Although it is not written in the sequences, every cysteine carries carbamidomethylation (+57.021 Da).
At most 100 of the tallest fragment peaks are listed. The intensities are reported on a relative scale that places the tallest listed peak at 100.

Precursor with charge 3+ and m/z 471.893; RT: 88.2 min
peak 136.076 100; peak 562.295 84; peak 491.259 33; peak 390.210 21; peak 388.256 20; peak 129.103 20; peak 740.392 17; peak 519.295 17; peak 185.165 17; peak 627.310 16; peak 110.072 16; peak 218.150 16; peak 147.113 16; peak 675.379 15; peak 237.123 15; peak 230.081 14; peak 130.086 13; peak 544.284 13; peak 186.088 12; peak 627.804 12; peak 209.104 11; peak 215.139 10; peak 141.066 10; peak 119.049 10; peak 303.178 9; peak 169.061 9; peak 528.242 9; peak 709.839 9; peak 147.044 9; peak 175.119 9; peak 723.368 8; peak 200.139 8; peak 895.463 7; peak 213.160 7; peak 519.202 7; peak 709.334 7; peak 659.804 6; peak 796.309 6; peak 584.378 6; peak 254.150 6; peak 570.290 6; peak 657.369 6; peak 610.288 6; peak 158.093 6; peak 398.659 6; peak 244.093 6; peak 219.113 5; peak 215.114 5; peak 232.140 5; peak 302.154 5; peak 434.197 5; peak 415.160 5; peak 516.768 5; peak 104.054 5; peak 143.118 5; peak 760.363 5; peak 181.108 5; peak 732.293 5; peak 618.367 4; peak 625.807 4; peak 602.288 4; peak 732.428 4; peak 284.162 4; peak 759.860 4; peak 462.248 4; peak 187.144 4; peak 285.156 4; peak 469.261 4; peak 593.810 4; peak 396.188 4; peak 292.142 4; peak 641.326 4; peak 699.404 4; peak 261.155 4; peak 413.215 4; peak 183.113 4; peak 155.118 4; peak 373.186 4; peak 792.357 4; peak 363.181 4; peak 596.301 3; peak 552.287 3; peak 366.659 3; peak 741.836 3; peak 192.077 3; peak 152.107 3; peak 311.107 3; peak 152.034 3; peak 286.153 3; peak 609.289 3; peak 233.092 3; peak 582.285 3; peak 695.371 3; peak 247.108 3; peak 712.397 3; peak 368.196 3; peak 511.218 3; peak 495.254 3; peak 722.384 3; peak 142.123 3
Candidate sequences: {"YM(ox)AHYNVMGLAK": "high"}
Chemical formula: C63H96N16O17S2
Calculated mass: 1412.6581 Da
Share of listed intensity explained: 32%
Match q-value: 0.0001
Observed mass: 1412.657 Da
Residues whose order the peaks leave open: Y5-N6, G9-L10
Matched peaks: immonium Y = 136.08, y4 = 388.26, y1-H2O = 129.10, y5 = 519.30, immonium H = 110.07, y2 = 218.15, y1 = 147.11, y1-NH3 = 130.09, y2-H2O = 200.14, y8 = 895.46, b4 = 519.20, b6 = 796.31, b6^2 = 398.66, internal MGL = 302.15, y9^2 = 516.77, immonium M = 104.05, y6 = 618.37, y11^2 = 625.81, y11-CH4SO^2 = 593.81, y10^2 = 552.29, b2 = 311.11, b2-CH4SO = 247.11
Another precursor seems to contribute: VLDQGNIIATSAGR (3+, m/z 472.26): y1 = 175.12, b2 = 213.16, y2 = 232.14, y3 = 303.18, y4 = 390.21, y5 = 491.26, y6 = 562.30, b6 = 627.31, y7 = 675.38, b7 = 740.39

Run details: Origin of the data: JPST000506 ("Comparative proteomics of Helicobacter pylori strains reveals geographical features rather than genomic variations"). Recorded for this sample: organism: Helicobacter pylori. Protease: trypsin.